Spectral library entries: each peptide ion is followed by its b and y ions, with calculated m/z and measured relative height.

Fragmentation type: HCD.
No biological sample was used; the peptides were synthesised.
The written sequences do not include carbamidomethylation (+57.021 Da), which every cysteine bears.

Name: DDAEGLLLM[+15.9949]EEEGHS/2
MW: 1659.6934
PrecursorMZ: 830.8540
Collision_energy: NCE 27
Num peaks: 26
106.050 1 y1+
231.061 31 b2+
243.109 8 y2+
300.130 14 y3+
302.098 46 b3+
429.173 18 y4+
431.141 16 b4+
474.192 3 y8++
488.162 28 b5+
530.734 6 y9++
558.215 13 y5+
587.276 3 y10++
601.246 52 b6+
615.787 4 y11++
680.308 9 y12++
687.258 22 y6+
714.330 27 b7+
715.827 7 y13++
827.415 9 b8+
834.293 65 y7+
947.378 100 y8+
974.450 3 b9+
1060.462 87 y9+
1173.546 13 y10+
1230.567 38 y11+
1359.610 6 y12+

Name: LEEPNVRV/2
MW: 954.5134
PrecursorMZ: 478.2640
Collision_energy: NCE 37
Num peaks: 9
243.134 34 b2+
274.187 10 y2+
292.679 9 y5++
373.256 5 y3+
421.722 16 y7++
487.299 10 y4+
584.352 100 y5+
713.394 42 y6+
842.437 34 y7+

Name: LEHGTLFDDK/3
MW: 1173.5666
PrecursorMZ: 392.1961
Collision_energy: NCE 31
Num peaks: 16
147.113 36 y1+
190.600 2 b3++
243.134 1 b2+
262.140 100 y2+
262.621 6 y4++
269.635 1 b5++
377.167 51 y3+
380.193 12 b3+
437.214 8 b4+
466.727 5 y8++
524.235 53 y4+
538.262 27 b5+
637.319 7 y5+
651.346 9 b6+
738.367 2 y6+
795.388 9 y7+

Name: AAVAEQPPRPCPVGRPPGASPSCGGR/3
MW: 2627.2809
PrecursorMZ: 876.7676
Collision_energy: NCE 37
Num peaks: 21
143.081 14 b2+
175.119 19 y1+
242.150 48 b3+
313.187 19 b4+
442.230 19 b5+
473.214 10 y10++
521.740 33 y11++
570.288 10 b6+
633.277 14 y6+
667.341 10 b7+
720.309 10 y7+
726.362 10 y15++
791.346 5 y8+
793.915 48 b15++
848.368 14 y9+
854.904 29 y17++
920.495 5 b9+
945.421 29 y10+
998.513 10 b20++
1042.474 100 y11+
1177.578 5 b11+

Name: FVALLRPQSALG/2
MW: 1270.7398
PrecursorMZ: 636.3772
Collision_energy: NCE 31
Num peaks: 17
189.123 18 y2+
247.144 61 b2+
318.181 34 b3+
431.265 6 b4+
506.801 3 b9++
542.319 4 b10++
544.349 2 b5+
572.304 9 y6+
700.450 14 b6+
728.405 18 y7+
841.489 34 y8+
925.562 5 b8+
954.573 28 y9+
1012.594 6 b9+
1025.610 100 y10+
1083.631 35 b10+
1124.679 4 y11+

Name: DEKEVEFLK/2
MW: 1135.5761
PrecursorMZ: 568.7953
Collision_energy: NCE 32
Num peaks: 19
147.113 73 y1+
245.077 16 b2+
260.197 30 y2+
365.666 2 b6++
373.172 7 b3+
407.265 29 y3+
439.201 1 b7++
446.761 80 y7++
502.214 15 b4+
511.282 46 y8++
536.308 25 y4+
601.283 10 b5+
635.376 49 y5+
730.325 18 b6+
764.419 100 y6+
877.394 18 b7+
892.514 44 y7+
990.478 7 b8+
1021.556 2 y8+